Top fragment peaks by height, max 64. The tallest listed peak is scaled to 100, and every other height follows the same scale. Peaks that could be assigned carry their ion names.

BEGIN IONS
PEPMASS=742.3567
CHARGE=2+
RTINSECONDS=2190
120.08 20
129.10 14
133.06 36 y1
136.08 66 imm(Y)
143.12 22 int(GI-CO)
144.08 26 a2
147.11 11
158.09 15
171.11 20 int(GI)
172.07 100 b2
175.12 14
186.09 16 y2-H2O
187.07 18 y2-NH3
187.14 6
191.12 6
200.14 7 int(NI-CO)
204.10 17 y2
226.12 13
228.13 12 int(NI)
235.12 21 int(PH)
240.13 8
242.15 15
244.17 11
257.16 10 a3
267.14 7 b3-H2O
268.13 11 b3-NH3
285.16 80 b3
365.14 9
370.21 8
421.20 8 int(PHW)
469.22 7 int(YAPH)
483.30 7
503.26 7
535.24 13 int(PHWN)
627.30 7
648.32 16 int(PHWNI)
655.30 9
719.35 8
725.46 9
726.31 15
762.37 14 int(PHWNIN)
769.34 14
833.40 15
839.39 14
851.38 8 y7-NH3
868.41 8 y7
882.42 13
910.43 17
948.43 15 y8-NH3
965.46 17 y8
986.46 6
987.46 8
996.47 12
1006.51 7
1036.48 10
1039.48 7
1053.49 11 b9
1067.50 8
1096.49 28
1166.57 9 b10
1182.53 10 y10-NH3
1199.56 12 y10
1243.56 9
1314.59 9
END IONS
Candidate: NGIYAPHWNINAN, 99%
Mods: none | Molecular formula: C67H94N20O19 | Error: -1.1 ppm | Intensity explained: 61% | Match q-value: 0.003 | Neutral mass: 1482.699 Da | Termini: one end was not made by the enzyme | Order not shown by the fragments: N1-G2, Y4-A5, H7-N9

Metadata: Cleavage enzyme: trypsin. Instrument: Q Exactive HF, HCD.